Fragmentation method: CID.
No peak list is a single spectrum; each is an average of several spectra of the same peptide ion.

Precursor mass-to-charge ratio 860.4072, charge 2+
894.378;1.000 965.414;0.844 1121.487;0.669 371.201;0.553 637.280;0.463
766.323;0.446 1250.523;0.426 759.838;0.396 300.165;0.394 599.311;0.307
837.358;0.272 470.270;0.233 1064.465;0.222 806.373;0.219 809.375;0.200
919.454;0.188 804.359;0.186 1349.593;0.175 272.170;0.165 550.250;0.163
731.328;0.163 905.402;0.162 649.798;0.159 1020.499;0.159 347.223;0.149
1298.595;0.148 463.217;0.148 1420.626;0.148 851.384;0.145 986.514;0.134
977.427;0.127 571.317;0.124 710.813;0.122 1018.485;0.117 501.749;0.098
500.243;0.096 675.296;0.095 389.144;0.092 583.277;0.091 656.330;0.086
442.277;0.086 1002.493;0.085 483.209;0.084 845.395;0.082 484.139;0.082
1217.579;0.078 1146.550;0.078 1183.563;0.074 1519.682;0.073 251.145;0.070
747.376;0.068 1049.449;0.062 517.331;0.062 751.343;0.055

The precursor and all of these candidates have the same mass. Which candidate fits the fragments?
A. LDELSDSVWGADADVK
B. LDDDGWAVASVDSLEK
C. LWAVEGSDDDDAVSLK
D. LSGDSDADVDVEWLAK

Candidate C. Tally of matched b and y ions: 0 for A, 0 for B, 16 for C and 2 for D.

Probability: 99%
Labelled peaks: 272.170: a2; 300.165: b2; 347.223: y3; 371.201: b3; 442.277: a4; 470.270: b4; 517.331: y5; 571.317: a5; 599.311: b5; 656.330: b6; 675.296: y13++; 710.813: y14++; 747.376: y7; 851.384: precursor-H2O++; 977.427: y9; 1064.465: y10; 1121.487: y11; 1250.523: y12; 1349.593: y13; 1420.626: y14